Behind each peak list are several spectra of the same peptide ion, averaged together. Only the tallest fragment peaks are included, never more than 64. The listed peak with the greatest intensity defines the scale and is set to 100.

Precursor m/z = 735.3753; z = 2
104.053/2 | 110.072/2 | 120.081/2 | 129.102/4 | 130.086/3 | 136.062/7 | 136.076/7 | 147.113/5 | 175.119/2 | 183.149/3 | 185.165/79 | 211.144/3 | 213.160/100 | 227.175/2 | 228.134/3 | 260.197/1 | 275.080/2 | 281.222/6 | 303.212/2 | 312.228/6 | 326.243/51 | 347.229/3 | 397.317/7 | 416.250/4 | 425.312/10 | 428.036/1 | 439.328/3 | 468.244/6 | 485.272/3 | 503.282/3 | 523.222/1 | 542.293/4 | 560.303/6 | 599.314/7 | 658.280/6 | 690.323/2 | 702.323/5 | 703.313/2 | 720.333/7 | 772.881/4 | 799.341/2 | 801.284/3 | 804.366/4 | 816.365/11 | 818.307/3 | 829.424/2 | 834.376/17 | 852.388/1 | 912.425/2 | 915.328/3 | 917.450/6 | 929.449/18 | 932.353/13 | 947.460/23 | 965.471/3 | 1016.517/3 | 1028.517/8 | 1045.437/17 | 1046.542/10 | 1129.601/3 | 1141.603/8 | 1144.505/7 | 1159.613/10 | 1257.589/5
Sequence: LVLVLNC(cam)GSS(ph)SLK
Confidence: 60%
Lower-ranked matches: LVLVLNC(cam)GS(ph)SSLK, 30%
Protein: Acetate kinase (ackA, P0A6A3)
Taxon: Escherichia coli
Fragment annotation, assuming the first:
104.053/2 [unassigned] | 110.072/2 [unassigned] | 120.081/2 [unassigned] | 129.102/4 [y1-18] | 130.086/3 [y1-17] | 136.062/7 [unassigned] | 136.076/7 [unassigned] | 147.113/5 [y1] | 175.119/2 [unassigned] | 183.149/3 [unassigned] | 185.165/79 [a2] | 211.144/3 [unassigned] | 213.160/100 [b2] | 227.175/2 [unassigned] | 228.134/3 [LN internal] | 260.197/1 [y2] | 275.080/2 [NC(cam) internal] | 281.222/6 [unassigned] | 303.212/2 [unassigned] | 312.228/6 [VLV internal] | 326.243/51 [b3] | 347.229/3 [y3] | 397.317/7 [a4] | 416.250/4 [y4-98] | 425.312/10 [b4] | 428.036/1 [unassigned] | 439.328/3 [unassigned] | 468.244/6 [unassigned] | 485.272/3 [unassigned] | 503.282/3 [y5-98] | 523.222/1 [y9^2+] | 542.293/4 [unassigned] | 560.303/6 [y6-98] | 599.314/7 [unassigned] | 658.280/6 [y6] | 690.323/2 [unassigned] | 702.323/5 [unassigned] | 703.313/2 [unassigned] | 720.333/7 [y7-98] | 772.881/4 [unassigned] | 799.341/2 [unassigned] | 801.284/3 [y7-17] | 804.366/4 [unassigned] | 816.365/11 [unassigned] | 818.307/3 [y7] | 829.424/2 [unassigned] | 834.376/17 [y8-98] | 852.388/1 [unassigned] | 912.425/2 [unassigned] | 915.328/3 [y8-17] | 917.450/6 [unassigned] | 929.449/18 [unassigned] | 932.353/13 [y8] | 947.460/23 [y9-98] | 965.471/3 [unassigned] | 1016.517/3 [unassigned] | 1028.517/8 [unassigned] | 1045.437/17 [y9] | 1046.542/10 [unassigned] | 1129.601/3 [unassigned] | 1141.603/8 [unassigned] | 1144.505/7 [y10] | 1159.613/10 [y11-98] | 1257.589/5 [y11]

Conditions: Sample species: Escherichia coli. The peptide ions were fragmented by HCD.